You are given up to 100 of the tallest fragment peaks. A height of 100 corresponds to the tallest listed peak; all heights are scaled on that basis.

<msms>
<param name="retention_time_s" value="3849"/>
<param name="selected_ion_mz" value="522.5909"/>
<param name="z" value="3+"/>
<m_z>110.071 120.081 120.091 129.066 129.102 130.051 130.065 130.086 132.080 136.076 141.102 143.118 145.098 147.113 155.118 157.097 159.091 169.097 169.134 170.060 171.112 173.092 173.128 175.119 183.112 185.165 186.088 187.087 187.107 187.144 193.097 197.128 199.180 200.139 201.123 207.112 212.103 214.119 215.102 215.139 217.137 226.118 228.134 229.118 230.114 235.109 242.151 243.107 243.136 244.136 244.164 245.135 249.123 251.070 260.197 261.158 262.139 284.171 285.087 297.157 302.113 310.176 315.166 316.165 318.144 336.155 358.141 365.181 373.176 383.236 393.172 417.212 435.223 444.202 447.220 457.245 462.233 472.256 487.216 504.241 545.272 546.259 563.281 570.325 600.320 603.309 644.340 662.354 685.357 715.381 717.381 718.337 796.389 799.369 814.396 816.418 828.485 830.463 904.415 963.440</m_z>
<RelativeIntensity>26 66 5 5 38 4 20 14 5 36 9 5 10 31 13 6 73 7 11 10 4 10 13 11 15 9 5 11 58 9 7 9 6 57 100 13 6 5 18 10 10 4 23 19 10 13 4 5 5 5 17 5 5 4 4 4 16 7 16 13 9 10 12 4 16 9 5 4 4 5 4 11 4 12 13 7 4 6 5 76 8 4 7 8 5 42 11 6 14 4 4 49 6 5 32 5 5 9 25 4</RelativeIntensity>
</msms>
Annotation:
120.081  imm F
129.102  y1-H2O
130.086  y1-NH3
147.113  y1
157.097  internal VG
159.091  imm W
173.128  internal IS-CO
183.112  internal IS-H2O
186.088  internal GQ
187.087  y3-NH3++
187.107  internal DV-CO
200.139  a2
201.123  internal IS
207.112  internal SF-CO
214.119  internal VGG
215.102  internal DV
228.134  b2
235.109  internal SF
243.107  internal GGQ
249.123  internal FT
262.139  y2
297.157  b3-H2O
302.113  internal WD
315.166  b3
318.144  internal SFT-H2O
336.155  internal SFT
435.223  internal SFTV
444.202  y8-NH3++
447.220  y4
462.233  b4
487.216  y5-NH3
504.241  y5
545.272  b5-H2O
546.259  b5-NH3
563.281  b5
603.309  y6
644.340  b6-H2O
662.354  b6
718.337  y7
904.415  y8
What it could be: {"NISFTVWDVGGQDK": "confident, 99%"}
Precursor mass error: -0.8 ppm
Neutral mass: 1564.751 Da
Residues whose order the peaks leave open: N1-I2, G11-Q12

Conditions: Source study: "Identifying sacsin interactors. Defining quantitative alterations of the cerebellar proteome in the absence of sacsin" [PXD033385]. Species listed for the study: Homo sapiens and Mus musculus. Recorded for this sample: strain: C57BL/6; material: cerebellum; genotype: Sacs knockout; extract: whole tissue lysate (8 M urea); method: Orbitrap Exploris 480. Proteolysis: trypsin. The spectra were recorded with HCD fragmentation.